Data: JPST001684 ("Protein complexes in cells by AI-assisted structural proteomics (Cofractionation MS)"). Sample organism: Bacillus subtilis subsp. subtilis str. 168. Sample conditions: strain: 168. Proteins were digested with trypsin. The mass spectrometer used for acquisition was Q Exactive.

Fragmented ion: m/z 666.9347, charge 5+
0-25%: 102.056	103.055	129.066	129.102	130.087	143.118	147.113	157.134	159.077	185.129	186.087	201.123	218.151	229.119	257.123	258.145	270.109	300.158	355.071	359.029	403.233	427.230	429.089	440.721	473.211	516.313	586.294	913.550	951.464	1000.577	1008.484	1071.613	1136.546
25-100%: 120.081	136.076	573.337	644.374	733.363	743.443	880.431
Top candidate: NRSDLFFAGQMTGVEGYVESAASGLVAGINAAK
Match probability: 99%
Modifications: none | Elemental formula: C145H228N40O48S | Mass error: +0.6 ppm | Backbone bonds with an ion: 17 of 32 | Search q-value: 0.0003 | Protein: Methylenetetrahydrofolate--tRNA-(uracil-5-)-methyltransferase TrmFO (trmFO, P39815) | Organism: Bacillus subtilis
Matched peaks: 102.056 imm(E), 120.081 imm(F), 129.066 int. AG, 129.102 y1-H2O, 130.087 y1-NH3, 136.076 imm(Y), 147.113 y1, 159.077 int. TG, 186.087 int. GQ, 201.123 y2-NH3, 218.151 y2, 229.119 int. DL, 257.123 int. AGQ, 258.145 int. TGV, 403.233 y4, 440.721 b7 2+, 473.211 b4, 516.313 y5, 573.337 y6, 586.294 b5, 644.374 y7, 733.363 b6, 743.443 y8, 880.431 b7, 913.550 y10, 951.464 b8, 1000.577 y11, 1008.484 b9, 1071.613 y12, 1136.546 b10